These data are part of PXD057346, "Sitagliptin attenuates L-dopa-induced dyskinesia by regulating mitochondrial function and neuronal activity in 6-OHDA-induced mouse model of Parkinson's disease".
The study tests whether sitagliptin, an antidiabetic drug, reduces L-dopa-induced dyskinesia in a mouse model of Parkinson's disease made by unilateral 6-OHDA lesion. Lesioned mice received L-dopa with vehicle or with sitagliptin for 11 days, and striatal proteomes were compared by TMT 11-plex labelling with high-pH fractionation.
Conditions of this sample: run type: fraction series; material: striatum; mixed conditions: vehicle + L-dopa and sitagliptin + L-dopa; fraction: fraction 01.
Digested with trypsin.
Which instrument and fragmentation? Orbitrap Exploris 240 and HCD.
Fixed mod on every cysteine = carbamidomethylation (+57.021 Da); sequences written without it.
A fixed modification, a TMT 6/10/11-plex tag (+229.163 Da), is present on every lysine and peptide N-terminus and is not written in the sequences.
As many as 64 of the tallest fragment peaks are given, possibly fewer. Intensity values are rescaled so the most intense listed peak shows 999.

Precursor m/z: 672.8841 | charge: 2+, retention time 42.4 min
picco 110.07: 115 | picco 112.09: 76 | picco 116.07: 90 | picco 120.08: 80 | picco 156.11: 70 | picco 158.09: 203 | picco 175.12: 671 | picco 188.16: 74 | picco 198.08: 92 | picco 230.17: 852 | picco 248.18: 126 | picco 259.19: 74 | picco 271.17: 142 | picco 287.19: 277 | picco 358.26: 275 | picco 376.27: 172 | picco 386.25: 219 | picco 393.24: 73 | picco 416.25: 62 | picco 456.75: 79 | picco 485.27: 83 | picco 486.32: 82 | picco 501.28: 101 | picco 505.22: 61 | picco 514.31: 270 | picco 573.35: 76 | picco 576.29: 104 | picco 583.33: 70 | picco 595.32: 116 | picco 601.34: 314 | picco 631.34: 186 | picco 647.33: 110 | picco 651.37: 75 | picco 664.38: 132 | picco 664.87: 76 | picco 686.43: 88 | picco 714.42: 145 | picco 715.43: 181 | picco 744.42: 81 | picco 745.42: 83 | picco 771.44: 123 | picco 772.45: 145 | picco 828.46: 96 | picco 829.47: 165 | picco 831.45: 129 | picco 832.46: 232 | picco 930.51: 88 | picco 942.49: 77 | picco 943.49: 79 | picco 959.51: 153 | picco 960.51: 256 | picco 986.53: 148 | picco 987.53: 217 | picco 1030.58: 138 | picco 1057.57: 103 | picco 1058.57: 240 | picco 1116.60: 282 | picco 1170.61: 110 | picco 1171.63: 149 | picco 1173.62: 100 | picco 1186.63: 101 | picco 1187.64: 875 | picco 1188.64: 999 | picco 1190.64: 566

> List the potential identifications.
* GVQSLGGTGALR, 99%

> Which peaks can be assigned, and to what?
112.09 imm R-NH3
158.09 y1-NH3
175.12 y1
230.17 intact tag
259.19 a1
271.17 y2-NH3
287.19 b1
358.26 a2
386.25 b2
416.25 y4
486.32 a3
514.31 b3
573.35 a4
583.33 b4-H2O
601.34 b4
631.34 y7
686.43 a5
714.42 b5
744.42 y8
771.44 b6
828.46 b7
831.45 y9
959.51 y10
986.53 b9
1057.57 b10
1058.57 y11

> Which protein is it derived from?
Aspartate aminotransferase, cytoplasmic (Got1, P05201), residues 103 to 114.

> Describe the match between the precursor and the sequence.
The calculated m/z equals 672.8935; accordingly, the error equals -13.9 ppm.

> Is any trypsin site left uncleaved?
Zero.

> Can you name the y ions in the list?
y1, y4, y7, y8, y9, y10 and y11.